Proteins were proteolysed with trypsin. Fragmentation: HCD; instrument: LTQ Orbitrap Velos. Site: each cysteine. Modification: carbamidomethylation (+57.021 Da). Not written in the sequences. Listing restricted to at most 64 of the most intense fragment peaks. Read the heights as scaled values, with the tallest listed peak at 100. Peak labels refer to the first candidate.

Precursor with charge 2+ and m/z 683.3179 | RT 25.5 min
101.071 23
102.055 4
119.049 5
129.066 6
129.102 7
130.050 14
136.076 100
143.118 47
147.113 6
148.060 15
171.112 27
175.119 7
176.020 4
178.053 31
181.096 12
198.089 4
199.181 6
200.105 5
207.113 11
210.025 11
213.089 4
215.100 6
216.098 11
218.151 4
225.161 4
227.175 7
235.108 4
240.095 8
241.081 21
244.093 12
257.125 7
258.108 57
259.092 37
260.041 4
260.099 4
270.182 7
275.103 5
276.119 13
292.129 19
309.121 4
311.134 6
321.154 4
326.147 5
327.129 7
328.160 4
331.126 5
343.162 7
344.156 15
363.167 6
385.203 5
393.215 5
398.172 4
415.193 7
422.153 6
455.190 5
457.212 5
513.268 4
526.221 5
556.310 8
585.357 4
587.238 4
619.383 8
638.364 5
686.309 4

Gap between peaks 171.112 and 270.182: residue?
The two peaks differ by 99.070; this matches valine (V), residue mass 99.068.

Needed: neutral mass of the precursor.
The value is 1364.621 Da, the product of (m/z − 1.00728) and 2.

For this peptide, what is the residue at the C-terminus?
Glutamate, symbol E.

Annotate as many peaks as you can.
148.060 is y1 +E | 276.119 is y2 +Q | 171.112 is b2 +GI | 270.182 is b3 +V | 385.203 is b4 +D | 513.268 is b5 +Q | 130.050 is y1-18 | 258.108 is y2-18 | 259.092 is y2-17 | 422.153 is y3-17 | 143.118 is a2 | 198.089 is QS-18 internal | 200.105 is QA internal | 207.113 is AY-28 internal | 215.100 is VD internal | 216.098 is QS internal | 235.108 is AY internal | 244.093 is DQ internal | 257.125 is QQ internal | 292.129 is YQ internal | 326.147 is QSQ-18 internal | 328.160 is QQA internal | 331.126 is DQS internal | 343.162 is VDQ internal | 344.156 is QSQ internal | 363.167 is QAY internal | 415.193 is SQQA internal | 101.071 is Imm-Q | 102.055 is Imm-E | 136.076 is Imm-Y

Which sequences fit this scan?
GIVDQSQQAYQE [0.99]

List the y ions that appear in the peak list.
y1 and y2.

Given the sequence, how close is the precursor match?
The theoretical m/z is 683.3177, which gives an error of +0.3 ppm.

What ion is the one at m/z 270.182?
The peak at m/z 270.182 is assigned to b3, which represents the first 3 residues (GIV), charge 1+.

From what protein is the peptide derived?
14-3-3 protein zeta/delta (Ywhaz, P63101), residues 140 to 151.